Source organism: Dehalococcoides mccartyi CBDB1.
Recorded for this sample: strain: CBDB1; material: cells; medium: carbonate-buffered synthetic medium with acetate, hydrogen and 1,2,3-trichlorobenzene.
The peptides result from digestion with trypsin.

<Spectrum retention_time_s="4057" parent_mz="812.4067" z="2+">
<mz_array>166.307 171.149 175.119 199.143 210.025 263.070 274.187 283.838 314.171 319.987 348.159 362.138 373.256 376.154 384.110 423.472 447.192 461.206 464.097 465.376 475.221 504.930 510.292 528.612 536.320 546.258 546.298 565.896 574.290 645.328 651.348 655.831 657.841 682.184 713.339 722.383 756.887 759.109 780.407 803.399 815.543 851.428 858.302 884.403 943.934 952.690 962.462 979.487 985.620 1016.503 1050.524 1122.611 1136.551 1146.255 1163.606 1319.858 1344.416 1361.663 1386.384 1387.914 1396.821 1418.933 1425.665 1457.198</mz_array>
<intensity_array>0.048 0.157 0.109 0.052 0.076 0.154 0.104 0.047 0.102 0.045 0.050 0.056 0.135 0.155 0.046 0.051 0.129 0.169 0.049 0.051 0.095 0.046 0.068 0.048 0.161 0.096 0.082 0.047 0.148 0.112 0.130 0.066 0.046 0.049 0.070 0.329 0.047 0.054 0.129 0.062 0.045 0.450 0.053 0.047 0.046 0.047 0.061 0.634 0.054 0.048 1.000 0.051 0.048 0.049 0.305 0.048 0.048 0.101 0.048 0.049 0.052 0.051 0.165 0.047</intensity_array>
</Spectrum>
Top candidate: VVDM(ox)LAQEADYVVR (confidence 99%)
Molecular formula: C70H114N18O24S
Residues the ladder does not order: none
Fragment annotation: 175.12 (y1) | 274.19 (y2) | 373.26 (y3) | 536.32 (y4) | 651.35 (y5) | 722.38 (y6) | 851.43 (y7) | 979.49 (y8) | 1050.52 (y9) | 1163.61 (y10) | 655.83 (y11^2) | 1425.67 (y12) | 713.34 (y12^2) | 199.14 (b2) | 314.17 (b3) | 461.21 (b4) | 574.29 (b5) | 645.33 (b6) | 962.46 (y8-NH3) | 1361.66 (y12-CH4SO) | 510.29 (b5-CH4SO) | 171.15 (a2) | 546.30 (a5) | 780.41 (precursor-CH4SO^2) | 803.40 (precursor-H2O^2) | 263.07 (int DM(ox)) | 362.14 (int VDM(ox)) | 376.15 (int DM(ox)L) | 447.19 (int DM(ox)LA) | 475.22 (int VDM(ox)L)